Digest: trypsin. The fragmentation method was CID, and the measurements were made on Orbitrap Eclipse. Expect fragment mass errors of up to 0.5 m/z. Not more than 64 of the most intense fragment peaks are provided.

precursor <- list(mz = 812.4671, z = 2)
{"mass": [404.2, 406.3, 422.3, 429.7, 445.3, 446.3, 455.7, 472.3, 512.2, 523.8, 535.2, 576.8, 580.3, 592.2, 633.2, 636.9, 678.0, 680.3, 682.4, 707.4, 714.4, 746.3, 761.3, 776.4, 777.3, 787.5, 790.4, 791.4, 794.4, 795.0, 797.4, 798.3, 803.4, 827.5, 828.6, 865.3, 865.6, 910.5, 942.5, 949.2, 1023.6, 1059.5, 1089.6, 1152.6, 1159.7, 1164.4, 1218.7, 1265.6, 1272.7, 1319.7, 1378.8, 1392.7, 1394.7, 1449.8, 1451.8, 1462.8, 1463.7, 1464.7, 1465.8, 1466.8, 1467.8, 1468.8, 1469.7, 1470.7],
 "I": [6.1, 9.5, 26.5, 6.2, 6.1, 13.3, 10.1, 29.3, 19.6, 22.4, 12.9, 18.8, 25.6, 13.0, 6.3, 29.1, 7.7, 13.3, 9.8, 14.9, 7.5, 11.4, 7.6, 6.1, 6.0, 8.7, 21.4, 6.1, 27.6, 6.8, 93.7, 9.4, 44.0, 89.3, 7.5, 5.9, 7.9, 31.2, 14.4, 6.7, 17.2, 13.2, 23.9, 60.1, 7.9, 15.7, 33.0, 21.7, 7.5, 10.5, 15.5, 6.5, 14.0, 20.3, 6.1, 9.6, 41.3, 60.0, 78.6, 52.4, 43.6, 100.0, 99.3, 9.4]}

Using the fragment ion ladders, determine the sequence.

For precursor m/z 812.4671 and charge 2+: neutral mass 1622.920 Da.

y ions, from the C-terminus, starting at water plus a proton (19.018):
y 472.3: +453.3 = a gap that this step does not resolve
y 714.4: +242.1 = a gap, perhaps E + L/I, or N + Q
y 827.5: +113.1 = L/I
y 942.5: +115.0 = D
y 1089.6: +147.1 = F
y 1218.7: +129.1 = E
Step from the last y ion to MH+: 405.2 = T with the terminal +304.21

From the N-terminus, the b series, with one proton (1.007) as its origin:
b1 406.3: +405.3 = T with the terminal +304.21
b2 535.2: +128.9 = E
b3 682.4: +147.2 = F
b4 797.4: +115.0 = D
b5 910.5: +113.1 = L/I
b6 1023.6: +113.1 = L/I
b7 1152.6: +129.0 = E
b8 1265.6: +113.0 = L/I
b9 1378.8: +113.2 = L/I
b10 1449.8: +71.0 = A
MH+ minus water minus the last b ion: 156.1 = R

Answer: the peptide is (+304.21)-TEFDLLELLAR, with calculated mass 1622.920 Da. The masses do not tell L from I, so that choice is not read from the ladders.

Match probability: 0.99
Matched peaks: 406.3 b1 | 472.3 y4 | 535.2 b2 | 682.4 b3 | 714.4 y6 | 797.4 b4 | 798.3 b4 iso1 | 803.4 precursor-H2O++ | 827.5 y7 | 828.6 y7 iso1 | 910.5 b5 | 942.5 y8 | 1023.6 b6 | 1089.6 y9 | 1152.6 b7 | 1218.7 y10 | 1265.6 b8 | 1378.8 b9 | 1449.8 b10